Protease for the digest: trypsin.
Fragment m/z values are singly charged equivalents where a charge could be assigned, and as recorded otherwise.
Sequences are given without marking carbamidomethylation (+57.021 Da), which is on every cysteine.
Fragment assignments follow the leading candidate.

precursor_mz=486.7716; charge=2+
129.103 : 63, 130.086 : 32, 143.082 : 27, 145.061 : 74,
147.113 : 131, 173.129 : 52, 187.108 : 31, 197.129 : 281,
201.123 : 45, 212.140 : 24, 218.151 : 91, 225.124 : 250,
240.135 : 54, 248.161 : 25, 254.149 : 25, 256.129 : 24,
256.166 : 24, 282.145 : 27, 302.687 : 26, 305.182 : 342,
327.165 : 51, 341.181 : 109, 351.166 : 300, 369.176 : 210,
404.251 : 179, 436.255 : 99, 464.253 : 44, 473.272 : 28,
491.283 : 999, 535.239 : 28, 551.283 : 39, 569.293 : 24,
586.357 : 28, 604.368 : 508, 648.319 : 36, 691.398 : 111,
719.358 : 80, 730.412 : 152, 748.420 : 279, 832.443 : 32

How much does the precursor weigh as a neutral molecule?
971.529 Da, found by subtracting 1.00728 from the m/z and multiplying the difference by 2.

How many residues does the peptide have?
Number of residues: 10.

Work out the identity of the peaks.
- y1, 147.113
- y2, 218.151
- y3, 305.182
- y4, 404.251
- y5, 491.283
- y6, 604.368
- y6++, 302.687
- y7, 691.398
- y8, 748.420
- b2, 225.124
- b3, 282.145
- b4, 369.176
- b6, 569.293
- y1-H2O, 129.103
- y1-NH3, 130.086
- y2-NH3, 201.123
- y5-H2O, 473.272
- y6-H2O, 586.357
- y8-H2O, 730.412
- b4-H2O, 351.166
- b5-H2O, 464.253
- b6-H2O, 551.283
- a2, 197.129
- a3, 254.149
- a4, 341.181
- internal-GS, 145.061
- internal-SV, 187.108

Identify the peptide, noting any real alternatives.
{"(pyro)-QLGSLSVSAK": 0.99}